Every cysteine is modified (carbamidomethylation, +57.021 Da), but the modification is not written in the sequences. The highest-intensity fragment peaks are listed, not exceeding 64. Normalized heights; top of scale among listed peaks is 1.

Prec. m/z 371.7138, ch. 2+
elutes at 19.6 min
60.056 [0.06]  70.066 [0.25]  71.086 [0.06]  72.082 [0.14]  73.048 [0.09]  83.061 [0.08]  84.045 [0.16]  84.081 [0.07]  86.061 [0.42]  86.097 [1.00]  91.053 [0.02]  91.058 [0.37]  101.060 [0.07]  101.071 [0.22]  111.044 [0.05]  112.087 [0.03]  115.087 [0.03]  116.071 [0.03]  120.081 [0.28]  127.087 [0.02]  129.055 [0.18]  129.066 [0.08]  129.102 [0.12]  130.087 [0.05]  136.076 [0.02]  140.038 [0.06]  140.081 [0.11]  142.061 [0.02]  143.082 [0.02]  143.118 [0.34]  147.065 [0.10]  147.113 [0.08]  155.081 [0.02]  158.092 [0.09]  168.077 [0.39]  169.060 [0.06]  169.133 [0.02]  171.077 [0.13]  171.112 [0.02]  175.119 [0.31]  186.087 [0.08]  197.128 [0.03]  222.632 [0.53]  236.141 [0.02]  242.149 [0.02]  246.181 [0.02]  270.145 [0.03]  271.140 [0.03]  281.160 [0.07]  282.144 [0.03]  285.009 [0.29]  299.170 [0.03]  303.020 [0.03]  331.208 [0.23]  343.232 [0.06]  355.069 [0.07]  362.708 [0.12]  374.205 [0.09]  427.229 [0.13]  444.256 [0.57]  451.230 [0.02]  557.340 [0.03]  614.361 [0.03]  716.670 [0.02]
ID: QGLP(ox)GVR, probability 0.90
Molecular formula: C31H55N11O10
Explained intensity: 61%
Backbone bonds with an ion: 5 of 6
From protein: Collagen alpha-1(XVI) chain (COL16A1, Q07092)
Residues: 1505-1511
Organism: Homo sapiens
Observed mass: 741.413 Da
Matched peaks: 70.066 imm P, 72.082 imm V, 84.045 imm Q-NH3, 86.097 imm L/I, 101.071 a1, 112.087 imm R-NH3, 143.082 internal P(ox)G-CO, 143.118 internal GL-CO, 158.092 a2, 168.077 b2-H2O, 169.060 b2-NH3, 171.077 internal P(ox)G, 171.112 internal GL, 175.119 y1, 186.087 b2, 222.632 y4++, 270.145 internal P(ox)GV, 281.160 b3-H2O, 282.144 b3-NH3, 299.170 b3, 331.208 y3, 362.708 parent-H2O++, 427.229 y4-NH3, 444.256 y4, 451.230 b5-H2O, 557.340 y5, 614.361 y6

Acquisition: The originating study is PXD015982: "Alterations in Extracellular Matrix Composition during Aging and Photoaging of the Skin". Material from Homo sapiens was analysed. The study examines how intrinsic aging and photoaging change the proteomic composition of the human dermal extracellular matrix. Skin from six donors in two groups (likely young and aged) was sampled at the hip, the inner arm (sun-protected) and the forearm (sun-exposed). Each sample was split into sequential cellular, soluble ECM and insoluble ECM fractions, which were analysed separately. The sample: material: skin, hip. Cleavage enzyme: trypsin. Spectra were acquired on LTQ Orbitrap Velos.